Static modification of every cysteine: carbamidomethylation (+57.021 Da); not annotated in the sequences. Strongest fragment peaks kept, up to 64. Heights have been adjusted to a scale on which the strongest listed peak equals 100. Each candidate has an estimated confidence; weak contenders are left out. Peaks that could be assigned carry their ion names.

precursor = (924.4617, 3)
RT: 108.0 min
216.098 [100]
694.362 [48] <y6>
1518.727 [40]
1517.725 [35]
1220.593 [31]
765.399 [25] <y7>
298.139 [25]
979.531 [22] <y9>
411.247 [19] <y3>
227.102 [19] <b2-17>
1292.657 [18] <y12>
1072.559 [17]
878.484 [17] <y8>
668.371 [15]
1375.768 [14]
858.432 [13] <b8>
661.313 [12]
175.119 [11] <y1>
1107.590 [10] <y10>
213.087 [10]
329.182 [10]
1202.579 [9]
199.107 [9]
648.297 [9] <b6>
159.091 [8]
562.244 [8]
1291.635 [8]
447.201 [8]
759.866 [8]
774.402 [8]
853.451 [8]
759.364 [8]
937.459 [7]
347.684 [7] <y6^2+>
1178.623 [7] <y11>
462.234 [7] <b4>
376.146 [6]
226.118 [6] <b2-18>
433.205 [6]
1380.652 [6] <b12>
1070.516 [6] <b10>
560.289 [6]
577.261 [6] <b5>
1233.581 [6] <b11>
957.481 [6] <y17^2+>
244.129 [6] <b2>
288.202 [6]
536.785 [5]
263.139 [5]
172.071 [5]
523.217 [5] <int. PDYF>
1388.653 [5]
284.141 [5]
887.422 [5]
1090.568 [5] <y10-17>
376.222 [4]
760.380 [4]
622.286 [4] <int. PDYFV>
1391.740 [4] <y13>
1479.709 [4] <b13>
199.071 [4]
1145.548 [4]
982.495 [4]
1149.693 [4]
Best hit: DKFADAPLPDYFVNAQTLAPADHVR
Reliability: 99%
Modifications: none; Calculated monoisotopic mass: 2770.3715 Da; Precursor mass error: -3.0 ppm; Matched intensity: 38%; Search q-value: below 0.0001; Protein match: Vitamin B12-dependent ribonucleotide reductase (SPO3194, Q5LNK9); Residues: 481-505; Protein's organism: Ruegeria pomeroyi; Precursor neutral mass: 2770.363 Da; Residues the ladder does not order: D1-K2, F3-A4, P7-L8, P9-D10, P20-D22, H23-V24

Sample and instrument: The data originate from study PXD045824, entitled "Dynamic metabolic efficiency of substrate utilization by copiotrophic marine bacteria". Organisms in this study: Alteromonas macleodii and Ruegeria pomeroyi DSS-3. Proteolytic enzyme: trypsin. Note that the instrument was Orbitrap Fusion.